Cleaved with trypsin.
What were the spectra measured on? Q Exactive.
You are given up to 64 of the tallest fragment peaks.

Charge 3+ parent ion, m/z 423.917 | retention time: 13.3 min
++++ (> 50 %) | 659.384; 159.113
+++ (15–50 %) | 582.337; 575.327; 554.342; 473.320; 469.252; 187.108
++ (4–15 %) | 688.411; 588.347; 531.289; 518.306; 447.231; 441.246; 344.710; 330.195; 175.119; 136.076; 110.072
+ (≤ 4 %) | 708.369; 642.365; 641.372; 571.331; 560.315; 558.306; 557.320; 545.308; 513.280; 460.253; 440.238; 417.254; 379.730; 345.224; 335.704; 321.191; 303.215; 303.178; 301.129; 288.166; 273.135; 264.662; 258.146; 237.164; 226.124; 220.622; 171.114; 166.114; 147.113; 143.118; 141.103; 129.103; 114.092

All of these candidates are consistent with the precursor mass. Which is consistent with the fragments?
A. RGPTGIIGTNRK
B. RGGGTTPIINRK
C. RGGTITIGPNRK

A, sequence RGPTGIIGTNRK. Matched fragment ions of the b and y series: 11 for A, 4 for B and 5 for C.

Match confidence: 99%
Interpreted peaks: 147.11: y1 +K; 303.22: y2 +R; 417.25: y3 +N; 518.31: y4 +T; 575.33: y5 +G; 288.17: y5++; 688.41: y6 +I; 344.71: y6++; 557.32: y11++; 469.25: b5; 582.34: b6 +I; 129.10: y1-H2O; 335.70: y6-H2O++; 226.12: b5-H2O++; 554.34: a6
Probable second peptide in the scan: SVADGLRK (2+, m/z 423.24): 187.11: b2; 258.15: b3; 473.32: y4; 588.35: y5; 659.38: y6